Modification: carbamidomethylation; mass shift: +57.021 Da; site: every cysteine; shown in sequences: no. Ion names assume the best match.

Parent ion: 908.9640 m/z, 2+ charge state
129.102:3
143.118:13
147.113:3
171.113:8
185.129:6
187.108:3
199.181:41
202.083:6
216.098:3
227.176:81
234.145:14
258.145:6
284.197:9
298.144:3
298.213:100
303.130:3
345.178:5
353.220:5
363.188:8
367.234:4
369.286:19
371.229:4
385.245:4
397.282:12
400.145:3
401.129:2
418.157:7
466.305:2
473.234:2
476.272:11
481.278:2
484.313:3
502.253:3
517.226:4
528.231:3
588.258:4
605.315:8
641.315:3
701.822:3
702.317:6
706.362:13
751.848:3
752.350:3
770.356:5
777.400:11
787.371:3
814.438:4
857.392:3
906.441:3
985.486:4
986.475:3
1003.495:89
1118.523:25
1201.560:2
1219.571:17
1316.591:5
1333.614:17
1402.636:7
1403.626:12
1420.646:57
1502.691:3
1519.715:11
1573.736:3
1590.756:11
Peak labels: 147.11 [y1 +K] | 234.15 [y2 +S] | 363.19 [y3 +E] | 476.27 [y4 +L] | 605.32 [y5 +E] | 706.36 [y6 +T] | 777.40 [y7 +A] | 906.44 [y8 +E] | 1003.50 [y9 +P] | 502.25 [y9^2+] | 1118.52 [y10 +D] | 1219.57 [y11 +T] | 1333.61 [y12 +N] | 1420.65 [y13 +S] | 1519.72 [y14 +V] | 1590.76 [y15 +A] | 227.18 [b2 +IL] | 298.21 [b3 +A] | 397.28 [b4 +V] | 484.31 [b5 +S] | 814.44 [b8 +NTD] | 129.10 [y1-H2O] | 345.18 [y3-H2O] | 985.49 [y9-H2O] | 986.48 [y9-NH3] | 1201.56 [y11-H2O] | 1316.59 [y12-NH3] | 1402.64 [y13-H2O] | 1403.63 [y13-NH3] | 701.82 [y13-H2O^2+] | 702.32 [y13-NH3^2+] | 1502.69 [y14-NH3] | 751.85 [y14-NH3^2+] | 1573.74 [y15-NH3] | 787.37 [y15-NH3^2+] | 466.31 [b5-H2O] | 199.18 [a2] | 369.29 [a4] | 143.12 [int. AV-CO] | 171.11 [int. AV] | 185.13 [int. LA] | 187.11 [int. VS] | 202.08 [int. SN] | 216.10 [int. NT] | 258.15 [int. AVS] | 284.20 [int. LAV] | 298.14 [int. PEA] | 303.13 [int. SNT] | 371.23 [int. LAVS] | 418.16 [int. SNTD] | 528.23 [int. PEATE] | 641.32 [int. PEATEL] | 752.35 [y14-NH3^2+ M+1]
Best match: ILAVSNTDPEATELESK (0.99)
Precursor error: +1.8 ppm; Share of listed intensity explained: 95%; Organism: Photorhabdus laumondii; Precursor neutral mass: 1815.913 Da

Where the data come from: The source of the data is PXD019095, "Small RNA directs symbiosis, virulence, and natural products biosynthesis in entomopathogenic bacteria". Taxon: Photorhabdus laumondii. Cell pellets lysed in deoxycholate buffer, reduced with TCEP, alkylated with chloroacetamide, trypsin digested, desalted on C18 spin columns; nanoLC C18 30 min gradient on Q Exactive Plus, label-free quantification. The proteins were cleaved with trypsin.